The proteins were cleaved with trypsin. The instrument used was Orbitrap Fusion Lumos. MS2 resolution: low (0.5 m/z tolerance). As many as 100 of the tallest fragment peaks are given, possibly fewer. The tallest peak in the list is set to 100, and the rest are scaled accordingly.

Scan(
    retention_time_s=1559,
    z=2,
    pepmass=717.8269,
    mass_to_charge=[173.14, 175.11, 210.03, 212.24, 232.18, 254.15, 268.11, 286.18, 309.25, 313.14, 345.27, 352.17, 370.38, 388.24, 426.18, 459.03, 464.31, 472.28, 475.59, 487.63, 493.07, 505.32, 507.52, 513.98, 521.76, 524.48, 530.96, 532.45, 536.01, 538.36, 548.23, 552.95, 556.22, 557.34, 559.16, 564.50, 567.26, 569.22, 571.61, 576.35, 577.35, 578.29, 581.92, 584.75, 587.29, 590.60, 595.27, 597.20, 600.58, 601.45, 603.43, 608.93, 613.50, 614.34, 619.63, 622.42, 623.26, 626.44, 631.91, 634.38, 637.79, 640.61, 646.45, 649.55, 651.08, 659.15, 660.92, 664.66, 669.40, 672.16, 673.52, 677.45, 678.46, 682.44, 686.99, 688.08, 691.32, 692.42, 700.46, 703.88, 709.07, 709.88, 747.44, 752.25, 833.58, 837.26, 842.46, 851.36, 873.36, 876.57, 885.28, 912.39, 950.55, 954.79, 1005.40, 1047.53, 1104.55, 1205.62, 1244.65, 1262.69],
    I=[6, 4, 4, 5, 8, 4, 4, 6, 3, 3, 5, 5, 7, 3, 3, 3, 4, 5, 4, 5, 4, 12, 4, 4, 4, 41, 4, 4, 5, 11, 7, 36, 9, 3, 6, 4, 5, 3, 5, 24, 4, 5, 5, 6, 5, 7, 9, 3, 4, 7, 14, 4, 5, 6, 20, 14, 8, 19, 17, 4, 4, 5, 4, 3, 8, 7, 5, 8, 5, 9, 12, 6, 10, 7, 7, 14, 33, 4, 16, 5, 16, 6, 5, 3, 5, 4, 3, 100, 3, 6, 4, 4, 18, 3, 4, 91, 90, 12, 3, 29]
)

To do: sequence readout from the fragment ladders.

Precursor m/z = 717.8269, charge = 2+, neutral mass = 1433.639 Da.

Here is the y series, read from the C-terminus and starting from water plus a proton (19.018):
y1 175.11: +156.09 = R
y2 232.18: +57.07 = G
y3 345.27: +113.09 = L/I
y4 505.32: +160.05 = C(+57.02)
y5 576.35: +71.03 = A
y6 691.32: +114.97 = D
y7 851.36: +160.04 = C(+57.02)
y8 950.55: +99.19 = V
y9 1047.53: +96.98 = P
y10 1104.55: +57.02 = G
y11 1205.62: +101.07 = T
y12 1262.69: +57.07 = G
Between the last y ion and the whole peptide (MH+): 171.96 = tentatively A + T, or D + G, order unknown

b ladder from the N-terminus, baseline proton = 1.007:
b2 173.14: +172.13 = tentatively A + T, or D + G, order unknown
b ion 388.24: +215.10 = tentatively K/Q + S, or N + T, order unknown

So far the sequence reads {172.13}GTGPVC(+57.02)DAC(+57.02)LGR, with masses in place of the unread parts. I and L are not distinguished.

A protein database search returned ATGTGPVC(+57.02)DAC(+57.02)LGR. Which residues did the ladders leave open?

AT accounts for the 172.13 gap (calc. 172.085).
The whole peptide comes to 1433.639 Da, against 1433.639 measured.

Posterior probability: 99%
Ions assigned: y1+ = 175.11, y2+ = 232.18, y3+ = 345.27, y4+ = 505.32, y5+ = 576.35, y6+ = 691.32, y7+ = 851.36, y8+ = 950.55, y9+ = 1047.53, y9++ = 524.48, y10+ = 1104.55, y10++ = 552.95, y11+ = 1205.62, y11++ = 603.43, y12+ = 1262.69, y12++ = 631.91, b2+ = 173.14, b5+ = 388.24, y12-H2O+ = 1244.65, y13-H2O++ = 673.52, b3-H2O+ = 212.24, b4-H2O+ = 313.14, b10-H2O+ = 912.39, parent-H2O++ = 709.07, y5+ M+1 = 577.35, y6+ M+1 = 692.42